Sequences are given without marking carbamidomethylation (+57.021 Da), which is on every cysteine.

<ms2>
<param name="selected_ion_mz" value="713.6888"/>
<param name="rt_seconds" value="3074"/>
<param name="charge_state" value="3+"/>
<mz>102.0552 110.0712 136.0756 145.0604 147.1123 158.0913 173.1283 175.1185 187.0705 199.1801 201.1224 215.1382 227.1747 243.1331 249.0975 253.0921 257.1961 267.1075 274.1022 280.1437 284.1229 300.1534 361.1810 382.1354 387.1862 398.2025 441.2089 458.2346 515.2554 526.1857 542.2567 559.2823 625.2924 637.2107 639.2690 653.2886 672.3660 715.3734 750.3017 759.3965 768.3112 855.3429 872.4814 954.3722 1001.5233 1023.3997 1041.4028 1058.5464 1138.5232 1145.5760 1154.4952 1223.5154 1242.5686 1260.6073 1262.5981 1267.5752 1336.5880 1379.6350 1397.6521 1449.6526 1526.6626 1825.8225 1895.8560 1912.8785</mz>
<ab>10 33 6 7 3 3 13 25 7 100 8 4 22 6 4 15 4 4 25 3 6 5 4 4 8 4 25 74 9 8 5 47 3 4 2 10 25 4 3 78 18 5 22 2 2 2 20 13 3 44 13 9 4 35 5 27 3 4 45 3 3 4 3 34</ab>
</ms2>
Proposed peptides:
#1 LLSGELEHDSGEISITPGER, probability 99%
Modifications: none; Chemical formula: C90H147N25O35; Calculated monoisotopic mass: 2138.0491 Da; Intensity explained: 84%; Bond coverage: 13 of 19; Protein match: Probable ATP-binding protein YbiT (HMPREF9195_00952, A0AA87NUV7); Position in protein: 46-65; Order not fixed by the main ion series: S3-E7, G18-E19
Explained peaks:
ion	m/z
y1	175.1185
y3	361.1810
y4	458.2346
y5	559.2823
y5++	280.1437
y6	672.3660
y7	759.3965
y8	872.4814
y9	1001.5233
y10	1058.5464
y11	1145.5760
y12	1260.6073
y13	1397.6521
y18	1912.8785
b2	227.1747
b12	1267.5752
y1-NH3	158.0913
y4-NH3	441.2089
y5-NH3	542.2567
y18-NH3	1895.8560
b12-H2O++	625.2924
a2	199.1801
int SG	145.0604
int LS-CO	173.1283
int GE	187.0705
int LS	201.1224
int IT	215.1382
int EL	243.1331
int EH-H2O	249.0975
int HD	253.0921
int EH	267.1075
int SGE	274.1022
int PGE	284.1229
int GEL	300.1534
int EHD	382.1354
int LSGE	387.1862
Imm-E	102.0552
Imm-H	110.0712

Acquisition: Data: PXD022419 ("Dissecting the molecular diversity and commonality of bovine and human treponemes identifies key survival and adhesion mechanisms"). Sample conditions: material: cell pellet. Proteolysis: trypsin. Data were collected on Q Exactive.